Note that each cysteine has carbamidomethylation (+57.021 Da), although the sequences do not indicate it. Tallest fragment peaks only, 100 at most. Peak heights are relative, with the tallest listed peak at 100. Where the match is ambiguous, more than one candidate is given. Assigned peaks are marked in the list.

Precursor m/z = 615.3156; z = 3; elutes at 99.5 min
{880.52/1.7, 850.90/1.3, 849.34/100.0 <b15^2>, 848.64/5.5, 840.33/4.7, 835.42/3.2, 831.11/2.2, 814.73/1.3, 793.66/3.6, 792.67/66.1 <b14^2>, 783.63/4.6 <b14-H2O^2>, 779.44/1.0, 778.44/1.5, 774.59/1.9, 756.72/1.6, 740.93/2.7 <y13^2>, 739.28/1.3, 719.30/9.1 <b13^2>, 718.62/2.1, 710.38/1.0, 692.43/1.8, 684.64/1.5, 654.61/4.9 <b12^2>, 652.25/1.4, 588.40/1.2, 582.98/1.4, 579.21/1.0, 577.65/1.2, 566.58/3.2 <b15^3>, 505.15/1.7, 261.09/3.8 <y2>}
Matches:
  TDFKLSSTKALDEFLE - secure
Protein match: Probable 5-methyltetrahydropteroyltriglutamate--homocysteine methyltransferase (met26, Q9UT19)
Position in protein: 138-153
Protein's organism: Schizosaccharomyces pombe
Order not fixed by the main ion series: T1-F3, K4-D12

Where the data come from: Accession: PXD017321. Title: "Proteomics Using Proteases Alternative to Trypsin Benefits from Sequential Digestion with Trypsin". The sample originates from Schizosaccharomyces pombe OY26. Experimental condition: strain: oy26; material: whole cell lysate; extract: in-gel digest with GluC. Proteins were proteolysed with Glu-C. Fragment spectra were generated by CID and measured on LTQ Orbitrap Elite. Fragment tolerance: 0.5 m/z.